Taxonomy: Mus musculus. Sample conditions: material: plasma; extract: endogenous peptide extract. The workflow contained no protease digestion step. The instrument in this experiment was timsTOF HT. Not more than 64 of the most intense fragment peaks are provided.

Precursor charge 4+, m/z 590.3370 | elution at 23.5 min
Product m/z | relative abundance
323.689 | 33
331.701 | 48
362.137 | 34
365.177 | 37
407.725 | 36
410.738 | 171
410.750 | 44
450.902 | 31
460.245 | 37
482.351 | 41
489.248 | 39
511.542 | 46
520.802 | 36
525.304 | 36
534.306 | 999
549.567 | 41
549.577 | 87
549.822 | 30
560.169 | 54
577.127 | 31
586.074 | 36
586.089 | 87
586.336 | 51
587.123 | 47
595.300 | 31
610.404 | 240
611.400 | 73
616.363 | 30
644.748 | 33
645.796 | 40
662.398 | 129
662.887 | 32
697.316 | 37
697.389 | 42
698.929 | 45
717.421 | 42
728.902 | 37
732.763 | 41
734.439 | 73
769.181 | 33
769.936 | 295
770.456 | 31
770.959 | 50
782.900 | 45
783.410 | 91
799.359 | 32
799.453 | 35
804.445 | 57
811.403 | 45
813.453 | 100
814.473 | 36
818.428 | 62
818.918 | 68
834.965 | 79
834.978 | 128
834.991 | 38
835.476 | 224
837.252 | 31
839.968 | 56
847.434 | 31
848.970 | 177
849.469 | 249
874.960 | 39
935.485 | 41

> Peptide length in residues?
Length: 21 residues.

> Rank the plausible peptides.
LRLVQLAGTRESVDSAKPRVY (99%)

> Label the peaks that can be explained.
y4 at 534.306 | y5 at 662.398 | y5^2+ at 331.701 | y7^2+ at 410.738 | y8 at 935.485 | y14^2+ at 782.900 | y15^2+ at 818.428 | y16^2+ at 874.960 | b4 at 482.351 | b5 at 610.404 | b12^2+ at 662.887 | b14^2+ at 769.936 | b15^2+ at 813.453 | b16^2+ at 848.970 | b15-H2O^2+ at 804.445 | b16-H2O^2+ at 839.968 | prec-NH3^4+ at 586.074 | b16^2+ 13C at 849.469

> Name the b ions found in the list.
b4, b5, b12, b14, b15 and b16.